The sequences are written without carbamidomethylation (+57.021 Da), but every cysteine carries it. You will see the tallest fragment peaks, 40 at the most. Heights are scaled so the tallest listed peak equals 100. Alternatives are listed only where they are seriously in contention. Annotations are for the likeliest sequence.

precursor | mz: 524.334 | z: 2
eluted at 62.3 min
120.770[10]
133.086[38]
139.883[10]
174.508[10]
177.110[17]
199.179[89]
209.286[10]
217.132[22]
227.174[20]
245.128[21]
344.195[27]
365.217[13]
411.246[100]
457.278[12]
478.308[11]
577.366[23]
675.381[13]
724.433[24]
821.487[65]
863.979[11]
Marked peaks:
ion	m/z
y(3)	365.217
y(5)	577.366
y(6)	724.433
y(7)	821.487
y(7)++	411.246
b(2)	227.174
a(2)	199.179
int. PF-CO	217.132
int. PF	245.128
int. PFV	344.195
int. IPFV	457.278
int. PFVLFA	675.381
Best match: IIPFVLFAK (prob. 99%)
PTMs: none
Calculated mass: 1046.6528 Da
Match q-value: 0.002
Source protein: E3 ubiquitin-protein ligase listerin (Y54E10A.11, Q65XX2)
Location: 139-147
Protein's organism: Caenorhabditis elegans
Residues whose order the peaks leave open: V5-L6, F7-K9

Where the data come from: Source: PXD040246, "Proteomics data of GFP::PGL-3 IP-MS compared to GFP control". The sample comes from Caenorhabditis elegans. Proteins were proteolysed with trypsin. MS instrument: Orbitrap Exploris 480 | fragmentation: HCD.